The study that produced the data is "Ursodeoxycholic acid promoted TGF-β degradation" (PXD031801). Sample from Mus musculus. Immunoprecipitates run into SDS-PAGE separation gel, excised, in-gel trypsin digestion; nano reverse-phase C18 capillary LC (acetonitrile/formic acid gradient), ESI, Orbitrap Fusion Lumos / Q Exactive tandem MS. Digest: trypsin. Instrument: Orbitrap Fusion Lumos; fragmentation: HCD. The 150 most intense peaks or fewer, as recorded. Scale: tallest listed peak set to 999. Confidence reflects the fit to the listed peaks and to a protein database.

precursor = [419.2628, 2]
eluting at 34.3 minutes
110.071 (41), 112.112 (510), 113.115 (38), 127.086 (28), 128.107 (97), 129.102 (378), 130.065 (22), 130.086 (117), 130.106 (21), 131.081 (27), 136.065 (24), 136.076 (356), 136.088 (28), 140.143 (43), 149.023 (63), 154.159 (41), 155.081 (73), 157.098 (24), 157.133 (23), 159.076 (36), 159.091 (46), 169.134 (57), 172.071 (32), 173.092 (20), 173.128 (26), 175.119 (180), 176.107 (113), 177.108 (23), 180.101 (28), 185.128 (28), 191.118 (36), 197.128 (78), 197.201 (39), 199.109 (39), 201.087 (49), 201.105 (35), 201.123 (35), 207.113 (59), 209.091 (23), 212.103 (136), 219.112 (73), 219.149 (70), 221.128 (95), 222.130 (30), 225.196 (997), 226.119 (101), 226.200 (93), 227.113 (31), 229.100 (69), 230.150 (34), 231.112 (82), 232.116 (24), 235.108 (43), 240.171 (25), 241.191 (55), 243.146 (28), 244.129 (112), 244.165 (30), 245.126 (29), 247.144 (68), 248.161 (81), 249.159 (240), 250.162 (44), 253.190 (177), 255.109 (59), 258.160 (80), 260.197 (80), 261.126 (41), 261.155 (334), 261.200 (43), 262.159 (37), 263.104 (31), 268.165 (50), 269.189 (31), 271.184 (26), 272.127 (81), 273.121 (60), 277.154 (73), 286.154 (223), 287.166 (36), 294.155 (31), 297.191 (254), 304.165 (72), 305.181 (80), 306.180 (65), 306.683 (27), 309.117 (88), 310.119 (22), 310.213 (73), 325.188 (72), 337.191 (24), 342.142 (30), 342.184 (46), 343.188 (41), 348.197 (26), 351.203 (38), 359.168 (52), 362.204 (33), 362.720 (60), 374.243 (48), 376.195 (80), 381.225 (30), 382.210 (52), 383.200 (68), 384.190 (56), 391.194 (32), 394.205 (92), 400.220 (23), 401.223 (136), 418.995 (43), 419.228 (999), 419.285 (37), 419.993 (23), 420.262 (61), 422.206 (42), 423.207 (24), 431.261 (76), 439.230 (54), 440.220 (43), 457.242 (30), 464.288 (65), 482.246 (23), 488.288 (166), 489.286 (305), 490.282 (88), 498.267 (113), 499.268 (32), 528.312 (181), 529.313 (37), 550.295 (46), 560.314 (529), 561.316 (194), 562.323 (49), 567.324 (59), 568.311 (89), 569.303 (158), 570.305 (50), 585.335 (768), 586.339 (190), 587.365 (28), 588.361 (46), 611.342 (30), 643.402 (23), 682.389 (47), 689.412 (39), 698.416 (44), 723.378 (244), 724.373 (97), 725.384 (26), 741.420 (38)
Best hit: (+26)-ILGPGLNK - probable
Mods: an acetaldehyde adduct on the N-terminus; Share of listed intensity explained: 34%; Backbone bonds with an ion: 6 of 7; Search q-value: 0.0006; Protein match: Large ribosomal subunit protein uL1 (Rpl10a, P53026); Protein positions: 123-130; Taxon: Mus musculus
Interpreted peaks:
- a1, 112.11
- a1+i, 113.12
- y1-H2O, 129.10
- y1-NH3, 130.09
- y1-H2O+i, 130.11
- GPG internal, 212.10
- a2, 225.20
- a2+i, 226.20
- y2-H2O, 243.15
- y2-NH3, 244.13
- b2, 253.19
- y2, 261.16
- y2+i, 262.16
- LGP internal, 268.17
- b3, 310.21
- LGPG internal, 325.19
- y3, 374.24
- PGLN internal, 382.21
- y4, 431.26
- b5, 464.29
- y5, 528.31
- y5+i, 529.31
- y6-NH3, 568.31
- y6, 585.34
- y6+i, 586.34
- y7, 698.42